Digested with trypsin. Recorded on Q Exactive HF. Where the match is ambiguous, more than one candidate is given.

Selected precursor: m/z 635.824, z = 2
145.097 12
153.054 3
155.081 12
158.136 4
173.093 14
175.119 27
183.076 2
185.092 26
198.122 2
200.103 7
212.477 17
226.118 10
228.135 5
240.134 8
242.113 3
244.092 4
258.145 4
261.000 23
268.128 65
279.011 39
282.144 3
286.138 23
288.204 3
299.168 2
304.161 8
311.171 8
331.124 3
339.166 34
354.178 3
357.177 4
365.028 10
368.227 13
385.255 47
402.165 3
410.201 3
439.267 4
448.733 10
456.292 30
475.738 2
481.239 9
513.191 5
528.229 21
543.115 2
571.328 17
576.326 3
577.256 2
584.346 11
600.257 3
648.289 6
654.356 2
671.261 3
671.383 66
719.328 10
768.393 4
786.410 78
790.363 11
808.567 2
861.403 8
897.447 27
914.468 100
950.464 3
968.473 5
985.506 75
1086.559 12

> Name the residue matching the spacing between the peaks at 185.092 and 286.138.
That is a gap of 101.046, so it matches threonine (T) (residue mass 101.048).

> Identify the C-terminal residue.
That is arginine (R).

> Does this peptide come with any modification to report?
Yes, as follows: acetylation on the N-terminus.

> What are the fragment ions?
175.119 y1+ +R
288.204 y2+ +L
385.255 y3+ +P
456.292 y4+ +A
584.346 y5+ +Q
671.383 y6+ +S
786.410 y7+ +D
914.468 y8+ +Q
985.506 y9+ +A
1086.559 y10+ +T
185.092 b2+ +(ac)-AA
286.138 b3+ +T
357.177 b4+ +A
600.257 b6+ +QD
368.227 y3-NH3+
439.267 y4-NH3+
654.356 y6-NH3+
768.393 y7-H2O+
897.447 y8-NH3+
448.733 y8-H2O++
968.473 y9-NH3+
268.128 b3-H2O+
339.166 b4-H2O+
258.145 a3+
145.097 int AT-CO
155.081 int AT-H2O
173.093 int AT
200.103 int AQ
244.092 int QD
331.124 int QDS
402.165 int AQDS

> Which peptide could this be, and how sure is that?
(ac)-AATAQDSQAPLR
Chance of being right: 99%

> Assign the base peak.
The ion observed at m/z 914.468 is y8+. It represents the last 8 residues (QDSQAPLR), charge 1+.

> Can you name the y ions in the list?
y1, y2, y3, y4, y5, y6, y7, y8, y9 and y10.

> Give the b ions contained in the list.
b2, b3, b4 and b6.

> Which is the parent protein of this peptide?
Coatomer subunit gamma (CHLRE_06g310750v5, A0A2K3DRN1), residues 2 to 13.